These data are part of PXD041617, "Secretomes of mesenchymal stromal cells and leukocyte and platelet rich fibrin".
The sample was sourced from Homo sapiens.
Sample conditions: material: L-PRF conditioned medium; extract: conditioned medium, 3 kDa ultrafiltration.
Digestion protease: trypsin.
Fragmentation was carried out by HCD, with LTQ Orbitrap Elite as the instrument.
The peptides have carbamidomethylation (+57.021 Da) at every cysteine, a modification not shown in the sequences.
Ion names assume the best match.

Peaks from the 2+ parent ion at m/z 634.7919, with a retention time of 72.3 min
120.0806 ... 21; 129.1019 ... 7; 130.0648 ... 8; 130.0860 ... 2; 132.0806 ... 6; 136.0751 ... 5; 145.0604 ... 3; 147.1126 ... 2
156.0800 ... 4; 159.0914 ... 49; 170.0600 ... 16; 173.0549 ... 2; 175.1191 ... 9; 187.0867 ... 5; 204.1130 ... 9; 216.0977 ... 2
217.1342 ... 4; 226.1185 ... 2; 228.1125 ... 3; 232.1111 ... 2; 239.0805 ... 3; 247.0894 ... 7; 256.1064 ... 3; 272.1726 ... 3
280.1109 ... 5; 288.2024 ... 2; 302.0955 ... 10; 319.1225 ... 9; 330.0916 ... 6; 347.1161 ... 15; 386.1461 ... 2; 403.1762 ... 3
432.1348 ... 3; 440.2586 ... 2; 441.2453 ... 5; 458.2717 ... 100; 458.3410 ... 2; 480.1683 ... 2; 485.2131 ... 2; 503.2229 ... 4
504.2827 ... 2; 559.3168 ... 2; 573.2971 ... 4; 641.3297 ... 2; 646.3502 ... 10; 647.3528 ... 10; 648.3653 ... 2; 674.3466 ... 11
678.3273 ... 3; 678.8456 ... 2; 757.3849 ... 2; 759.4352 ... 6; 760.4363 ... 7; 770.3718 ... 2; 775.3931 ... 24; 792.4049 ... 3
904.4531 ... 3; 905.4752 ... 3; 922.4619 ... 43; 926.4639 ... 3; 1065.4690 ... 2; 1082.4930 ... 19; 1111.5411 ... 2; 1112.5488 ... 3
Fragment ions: 458.2717 = y4, 159.0914 = W immonium, 922.4619 = y8, 775.3931 = y7, 120.0806 = F immonium, 1082.4930 = y9, 347.1161 = b2, 674.3466 = y6, 175.1191 = y1, 319.1225 = a2, 441.2453 = y4-NH3, 573.2971 = y5, 904.4531 = y8-H2O, 440.2586 = y4-H2O, 1065.4690 = y9-NH3, 757.3849 = y7-H2O
Top candidate: WCFTTDPSVR, probability 99%
Formula: C56H81N15O17S; Calculated mass: 1267.5656 Da; Mass error: +2.9 ppm; Share of listed intensity explained: 62%; Bond coverage: 7 of 9; Protein: Plasminogen (PLG, P00747); Precursor neutral mass: 1267.569 Da